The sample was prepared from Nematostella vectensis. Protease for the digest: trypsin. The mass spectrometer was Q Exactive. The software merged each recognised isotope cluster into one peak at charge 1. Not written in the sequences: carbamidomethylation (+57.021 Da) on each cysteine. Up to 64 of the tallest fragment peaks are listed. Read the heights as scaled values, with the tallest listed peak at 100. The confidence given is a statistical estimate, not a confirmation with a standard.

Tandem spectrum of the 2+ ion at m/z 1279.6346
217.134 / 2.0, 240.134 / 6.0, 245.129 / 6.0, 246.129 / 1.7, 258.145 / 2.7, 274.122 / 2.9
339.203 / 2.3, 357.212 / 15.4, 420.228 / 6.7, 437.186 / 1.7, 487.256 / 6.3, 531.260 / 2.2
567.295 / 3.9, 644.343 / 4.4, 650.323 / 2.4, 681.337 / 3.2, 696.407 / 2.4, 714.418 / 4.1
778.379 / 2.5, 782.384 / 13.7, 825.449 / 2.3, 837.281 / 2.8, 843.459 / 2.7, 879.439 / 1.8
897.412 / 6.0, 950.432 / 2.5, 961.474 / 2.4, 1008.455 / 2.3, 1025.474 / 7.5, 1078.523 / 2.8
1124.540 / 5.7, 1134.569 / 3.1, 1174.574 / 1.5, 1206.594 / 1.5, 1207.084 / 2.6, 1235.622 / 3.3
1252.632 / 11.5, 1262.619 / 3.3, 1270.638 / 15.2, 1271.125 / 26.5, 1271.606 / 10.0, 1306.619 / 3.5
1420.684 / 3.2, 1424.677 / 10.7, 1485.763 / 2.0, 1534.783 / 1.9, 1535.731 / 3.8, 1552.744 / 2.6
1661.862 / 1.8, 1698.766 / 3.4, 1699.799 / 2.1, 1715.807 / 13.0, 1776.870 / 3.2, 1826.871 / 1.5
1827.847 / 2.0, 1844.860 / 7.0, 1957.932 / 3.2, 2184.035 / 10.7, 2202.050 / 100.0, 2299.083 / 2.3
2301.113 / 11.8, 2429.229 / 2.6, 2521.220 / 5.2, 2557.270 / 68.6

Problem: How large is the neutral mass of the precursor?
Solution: With 1.00728 as the proton mass, (m/z − 1.00728) × 2 = 2557.255 Da.

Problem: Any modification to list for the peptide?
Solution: Negative.

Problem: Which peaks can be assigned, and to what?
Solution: 420.23 [y3], 567.30 [y4], 681.34 [y5], 782.38 [y6], 897.41 [y7], 1025.47 [y8], 1124.54 [y9], 1252.63 [y10], 1424.68 [y12], 1552.74 [y13], 1715.81 [y14], 1844.86 [y15], 1957.93 [y16], 2202.05 [y18], 2301.11 [y19], 2429.23 [y20], 258.15 [b2], 357.21 [b3], 714.42 [b6], 843.46 [b7], 1134.57 [b9], 1306.62 [b11], 1661.86 [b14], 1776.87 [b15], 2299.08 [b19], 1206.59 [b20²⁺], 1008.46 [y8-NH3], 1235.62 [y10-NH3], 1535.73 [y13-NH3], 1698.77 [y14-NH3], 1827.85 [y15-NH3], 2184.04 [y18-H2O], 240.13 [b2-H2O], 339.20 [b3-H2O], 696.41 [b6-H2O], 825.45 [b7-H2O], 1174.57 [b10-NH3], 1270.64 [prec-H2O²⁺], 1271.13 [prec-NH3²⁺], 217.13 [internal PF-CO], 245.13 [internal PF], 246.13 [internal CI-CO], 274.12 [internal CI], 487.26 [internal PFIE], 650.32 [internal PFIEY], 778.38 [internal PFIEYQ]

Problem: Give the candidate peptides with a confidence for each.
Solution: EKVPFIEYQGDKVQDTNFCIK (confidence 0.99)

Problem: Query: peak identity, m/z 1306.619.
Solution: Identity of m/z 1306.619: b11 - the first 11 residues (EKVPFIEYQGD), charge 1+.